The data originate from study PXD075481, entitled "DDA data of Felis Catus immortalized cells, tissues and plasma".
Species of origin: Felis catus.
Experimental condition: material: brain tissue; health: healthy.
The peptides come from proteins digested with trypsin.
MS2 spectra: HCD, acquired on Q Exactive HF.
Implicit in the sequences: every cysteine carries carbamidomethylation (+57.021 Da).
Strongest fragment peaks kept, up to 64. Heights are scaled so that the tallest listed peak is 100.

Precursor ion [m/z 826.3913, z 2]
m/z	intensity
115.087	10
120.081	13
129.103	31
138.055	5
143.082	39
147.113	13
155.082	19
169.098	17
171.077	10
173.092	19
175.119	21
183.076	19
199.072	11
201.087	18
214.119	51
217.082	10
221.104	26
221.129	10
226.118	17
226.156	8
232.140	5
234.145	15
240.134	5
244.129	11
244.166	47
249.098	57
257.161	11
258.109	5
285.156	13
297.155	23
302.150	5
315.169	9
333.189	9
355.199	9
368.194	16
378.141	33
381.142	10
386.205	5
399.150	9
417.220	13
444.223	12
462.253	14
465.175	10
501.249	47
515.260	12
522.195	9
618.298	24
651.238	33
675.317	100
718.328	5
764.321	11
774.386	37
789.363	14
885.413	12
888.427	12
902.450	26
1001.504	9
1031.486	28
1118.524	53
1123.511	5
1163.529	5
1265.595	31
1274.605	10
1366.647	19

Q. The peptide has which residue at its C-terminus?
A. It is lysine (K).

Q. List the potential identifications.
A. [Gln->pyro-Glu]-QHESGEIVAEESEPK - 0.99

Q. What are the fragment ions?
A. b2 249.098; y2 244.166; b6 651.238; b3 378.141; y1-H2O 129.103; a2 221.104; y7 789.363; y1 147.113; y8 888.427; b7 764.321; b4 465.175; y12 1274.605; b5 522.195; y3-H2O 355.199; y2-H2O 226.156; y6 718.328

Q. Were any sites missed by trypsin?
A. There are none.

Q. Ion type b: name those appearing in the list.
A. b2, b3, b4, b5, b6 and b7.

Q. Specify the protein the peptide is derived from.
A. A kinase-anchoring proteins AKAP-5 and AKAP-12 calmodulin (CaM)-binding domain-containing protein (AKAP5, A0ABI8A566), residues 294 to 308.

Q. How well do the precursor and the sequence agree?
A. The error is +18.6 ppm relative to the theoretical m/z of 826.3759.